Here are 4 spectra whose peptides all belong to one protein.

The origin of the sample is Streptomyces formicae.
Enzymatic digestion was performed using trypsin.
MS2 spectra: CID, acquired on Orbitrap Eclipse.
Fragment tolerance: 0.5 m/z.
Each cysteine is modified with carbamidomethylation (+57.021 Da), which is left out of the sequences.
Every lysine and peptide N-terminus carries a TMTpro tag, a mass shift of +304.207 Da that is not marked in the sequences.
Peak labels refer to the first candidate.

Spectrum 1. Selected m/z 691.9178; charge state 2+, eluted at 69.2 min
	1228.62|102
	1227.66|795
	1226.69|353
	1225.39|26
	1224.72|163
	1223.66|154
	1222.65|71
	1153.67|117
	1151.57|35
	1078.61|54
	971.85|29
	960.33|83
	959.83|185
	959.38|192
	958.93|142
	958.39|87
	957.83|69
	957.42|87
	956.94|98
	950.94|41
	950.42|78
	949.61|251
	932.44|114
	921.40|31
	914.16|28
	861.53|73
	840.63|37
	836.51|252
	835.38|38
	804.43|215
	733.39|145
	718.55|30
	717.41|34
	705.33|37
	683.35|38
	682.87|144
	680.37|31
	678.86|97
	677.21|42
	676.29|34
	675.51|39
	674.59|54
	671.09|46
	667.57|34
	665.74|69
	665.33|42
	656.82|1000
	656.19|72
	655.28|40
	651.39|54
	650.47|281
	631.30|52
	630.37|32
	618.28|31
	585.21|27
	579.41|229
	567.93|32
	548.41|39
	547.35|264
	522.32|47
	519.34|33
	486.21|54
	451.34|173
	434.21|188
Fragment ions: y1 +K 451.34, y2 +A 522.32, y3 +G 579.41, y4 +A 650.47, y5 +W 836.51, y6 +L 949.61, b1 +E 434.21, b2 +L 547.35, b3 +W 733.39, b4 +A 804.43, b5 +G 861.53, b6 +A 932.44, a2 519.34, p-H2O++ 682.87, b2 isotope 548.41, y4 isotope 651.39, y6 isotope 950.42
Proposed peptides:
  ELWAGAK	confident, 99%

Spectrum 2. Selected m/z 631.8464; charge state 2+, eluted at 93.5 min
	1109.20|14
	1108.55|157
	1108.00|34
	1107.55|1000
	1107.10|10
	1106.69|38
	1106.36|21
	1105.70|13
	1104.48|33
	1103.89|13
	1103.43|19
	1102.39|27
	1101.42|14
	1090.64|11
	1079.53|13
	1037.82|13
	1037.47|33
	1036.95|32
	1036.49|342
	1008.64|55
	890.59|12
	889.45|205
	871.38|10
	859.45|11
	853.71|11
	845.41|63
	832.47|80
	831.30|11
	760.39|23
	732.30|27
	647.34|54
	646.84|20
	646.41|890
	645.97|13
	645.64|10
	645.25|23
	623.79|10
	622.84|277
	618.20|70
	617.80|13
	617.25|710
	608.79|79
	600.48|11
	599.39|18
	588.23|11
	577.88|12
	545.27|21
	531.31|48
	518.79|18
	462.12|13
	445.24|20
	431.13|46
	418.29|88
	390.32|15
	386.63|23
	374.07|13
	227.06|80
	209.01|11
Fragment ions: y2 +AH 227.06, y4 +GF 431.13, y5 +W 617.25, y6 +D 732.30, y7 +L 845.41, b1 +I 418.29, b2 +L 531.31, b3 +D 646.41, b4 +W 832.47, b5 +G 889.45, b6 +F 1036.49, b7 +A 1107.55, a6 1008.64, p-H2O++ 622.84, b5 isotope 890.59
Proposed peptides:
  ILDWGFAH	confident, 99%

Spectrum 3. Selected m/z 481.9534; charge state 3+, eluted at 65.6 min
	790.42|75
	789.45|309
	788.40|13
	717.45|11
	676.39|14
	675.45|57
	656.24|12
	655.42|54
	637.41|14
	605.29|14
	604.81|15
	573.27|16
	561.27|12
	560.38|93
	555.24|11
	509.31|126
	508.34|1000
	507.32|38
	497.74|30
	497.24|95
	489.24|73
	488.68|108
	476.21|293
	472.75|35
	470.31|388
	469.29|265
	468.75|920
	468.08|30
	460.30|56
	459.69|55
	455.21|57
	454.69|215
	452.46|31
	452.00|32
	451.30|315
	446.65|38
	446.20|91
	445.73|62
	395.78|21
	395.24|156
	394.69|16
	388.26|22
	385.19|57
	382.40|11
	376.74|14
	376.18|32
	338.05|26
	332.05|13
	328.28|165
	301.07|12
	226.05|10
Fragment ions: y1 +K 451.30, y2 +G 508.34, y3 +F 655.42, y3++ 328.28, y4++ +N 385.19, b2 +AL 489.24, b3 +A 560.38, b4 +D 675.45, b5 +N 789.45, b5++ 395.24, b6++ +F 468.75, b7++ +G 497.24, p-H2O+++ 476.21, y2 isotope 509.31, b3 isotope 561.27, y3 isotope 656.24, b4 isotope 676.39, b5 isotope 790.42
Proposed peptides:
  ALADNFGK	confident, 99%

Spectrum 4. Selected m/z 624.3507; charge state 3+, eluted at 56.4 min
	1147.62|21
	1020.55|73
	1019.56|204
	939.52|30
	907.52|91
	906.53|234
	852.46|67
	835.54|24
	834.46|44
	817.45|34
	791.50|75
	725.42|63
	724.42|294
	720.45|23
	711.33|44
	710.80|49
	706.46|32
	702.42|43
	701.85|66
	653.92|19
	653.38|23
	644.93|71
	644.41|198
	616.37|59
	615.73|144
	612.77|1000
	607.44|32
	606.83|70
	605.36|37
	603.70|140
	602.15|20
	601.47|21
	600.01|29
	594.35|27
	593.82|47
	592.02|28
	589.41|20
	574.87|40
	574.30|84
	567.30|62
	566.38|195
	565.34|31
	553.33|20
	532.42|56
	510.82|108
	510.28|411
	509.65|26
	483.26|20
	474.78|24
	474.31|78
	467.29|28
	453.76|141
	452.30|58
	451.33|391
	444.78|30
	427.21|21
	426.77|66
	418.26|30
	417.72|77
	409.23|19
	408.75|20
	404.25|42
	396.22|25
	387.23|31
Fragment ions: y1 +K 451.33, y2 +D 566.38, y4 +TG 724.42, y5 +Q 852.46, y6++ +L 483.26, b1 +V 404.25, b3 +GA 532.42, b5 +ST 720.45, b6 +A 791.50, b6++ 396.22, b7 +D 906.53, b7++ 453.76, b8 +L 1019.56, b8++ 510.28, b9 +Q 1147.62, b9++ 574.30, b11++ +TG 653.38, y3-H2O 605.36, y5-H2O 834.46, b10-H2O++ 615.73, b11-H2O++ 644.41, y1 isotope 452.30, b7 isotope 907.52, b8 isotope 1020.55
Proposed peptides:
  VGASTADLQTGDK	confident, 99%

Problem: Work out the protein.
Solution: D-alanyl-D-alanine carboxypeptidase (KY5_7512, A0A291QL29).

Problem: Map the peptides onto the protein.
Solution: ELWAGAK (114-120), VGASTADLQTGDK (163-175), ALADNFGK (196-203), ILDWGFAH (345-352).

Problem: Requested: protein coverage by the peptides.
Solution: They cover 36 of 352 residues (10%).